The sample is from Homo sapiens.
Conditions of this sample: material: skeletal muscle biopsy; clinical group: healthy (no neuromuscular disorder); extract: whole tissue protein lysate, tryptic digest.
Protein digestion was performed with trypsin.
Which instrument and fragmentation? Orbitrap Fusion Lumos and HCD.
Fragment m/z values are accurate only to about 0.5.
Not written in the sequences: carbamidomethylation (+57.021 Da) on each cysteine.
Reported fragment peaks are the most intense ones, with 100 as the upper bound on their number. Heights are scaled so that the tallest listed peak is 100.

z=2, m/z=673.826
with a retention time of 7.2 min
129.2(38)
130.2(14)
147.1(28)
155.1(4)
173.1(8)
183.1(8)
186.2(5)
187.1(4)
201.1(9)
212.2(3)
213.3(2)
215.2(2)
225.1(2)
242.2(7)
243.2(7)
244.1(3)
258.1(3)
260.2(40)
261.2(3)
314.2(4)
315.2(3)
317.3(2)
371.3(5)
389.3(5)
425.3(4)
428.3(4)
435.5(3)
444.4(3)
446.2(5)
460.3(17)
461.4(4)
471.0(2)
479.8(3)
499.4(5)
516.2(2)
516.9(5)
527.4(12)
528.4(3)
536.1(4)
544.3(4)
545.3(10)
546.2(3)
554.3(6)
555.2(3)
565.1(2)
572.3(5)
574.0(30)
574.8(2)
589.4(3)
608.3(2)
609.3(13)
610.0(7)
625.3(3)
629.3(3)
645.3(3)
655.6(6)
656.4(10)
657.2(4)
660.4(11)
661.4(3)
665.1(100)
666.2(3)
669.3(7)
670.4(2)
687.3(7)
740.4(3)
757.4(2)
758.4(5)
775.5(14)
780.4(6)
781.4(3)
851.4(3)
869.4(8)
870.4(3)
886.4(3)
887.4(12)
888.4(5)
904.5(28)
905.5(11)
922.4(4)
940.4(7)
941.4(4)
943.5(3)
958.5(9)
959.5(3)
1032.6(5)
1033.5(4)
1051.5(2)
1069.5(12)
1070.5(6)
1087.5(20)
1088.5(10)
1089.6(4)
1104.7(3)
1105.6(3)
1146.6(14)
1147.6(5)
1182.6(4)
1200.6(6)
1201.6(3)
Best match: EAGGKEDAEAELK (99%)
Mods: none
Backbone bonds with an ion: 12 of 12
Source protein: Smoothelin-like protein 1 (SMTNL1, A8MU46)
Taxon: Homo sapiens
Observed mass: 1345.637 Da
Residues whose order the peaks leave open: none
Fragment matches:
665.1	prec-H2O++
260.2	y2+
129.2	y1-H2O+
574.0	y11++
904.5	y8+
147.1	y1+
1087.5	b11+
460.3	y4+
1146.6	y11+
775.5	y7+
609.3	y12++
1069.5	b11-H2O+
887.4	b9+
905.5	y8+ isotope
660.4	y6+
1088.5	b11+ isotope
545.3	y10++
958.5	b10+
201.1	b2+
173.1	a2+
183.1	b2-H2O+
869.4	b9-H2O+
940.4	b10-H2O+
243.2	y2-NH3+
242.2	y2-H2O+
687.3	b7+
669.3	b7-H2O+
554.3	b6-H2O+
371.3	y3-H2O+
572.3	b6+
888.4	b9+ isotope
389.3	y3+
1147.6	y11+ isotope
1032.6	y9+
425.3	b5-H2O+
1182.6	b12-H2O+
461.4	y4+ isotope
886.4	y8-H2O+
589.4	y5+
959.5	b10+ isotope
661.4	y6+ isotope
258.1	b3+
740.4	b8-H2O+
315.2	b4+
757.4	y7-H2O+
670.4	b7-H2O+ isotope